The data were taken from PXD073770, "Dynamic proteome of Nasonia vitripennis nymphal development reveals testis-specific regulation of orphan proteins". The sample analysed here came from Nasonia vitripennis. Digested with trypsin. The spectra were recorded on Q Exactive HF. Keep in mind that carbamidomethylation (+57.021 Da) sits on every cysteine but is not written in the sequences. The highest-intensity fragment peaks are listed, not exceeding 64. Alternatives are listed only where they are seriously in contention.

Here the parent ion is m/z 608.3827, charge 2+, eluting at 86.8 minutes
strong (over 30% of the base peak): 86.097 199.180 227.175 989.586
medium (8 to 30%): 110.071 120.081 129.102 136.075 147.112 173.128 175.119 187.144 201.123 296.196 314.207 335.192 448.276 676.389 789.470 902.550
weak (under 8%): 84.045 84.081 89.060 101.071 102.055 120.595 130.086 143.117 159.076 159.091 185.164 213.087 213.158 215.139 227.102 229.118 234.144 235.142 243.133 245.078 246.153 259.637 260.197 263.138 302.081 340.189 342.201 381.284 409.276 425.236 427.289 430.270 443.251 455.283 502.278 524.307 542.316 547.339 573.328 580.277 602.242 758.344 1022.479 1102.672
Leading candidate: LLSLLEVLTSK
Confidence in the match: secure
Modified residues: none
Precursor mass error: +1.9 ppm
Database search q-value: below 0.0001
Residues the ladder does not order: none
Annotation: y(1) (147.112), y(2) (234.144), y(3) (335.192), y(4) (448.276), y(5) (547.339), y(6) (676.389), y(7) (789.470), y(8) (902.550), y(9) (989.586), y(10) (1102.672), b(2) (227.175), b(3) (314.207), b(4) (427.289), y(1)-H2O (129.102), y(1)-NH3 (130.086), y(4)-H2O (430.270), b(3)-H2O (296.196), b(4)-H2O (409.276), a(2) (199.180), int LS-CO (173.128), int VL-CO (185.164), int LT-CO (187.144), int LS (201.123), int VL (213.158), int LT (215.139), int EV (229.118), int LE (243.133), int LEV (342.201), int SLLE (443.251), int LLEV (455.283), E-H2O immonium (84.045), K-NH3 immonium (84.081), L/I immonium (86.097), E immonium (102.055)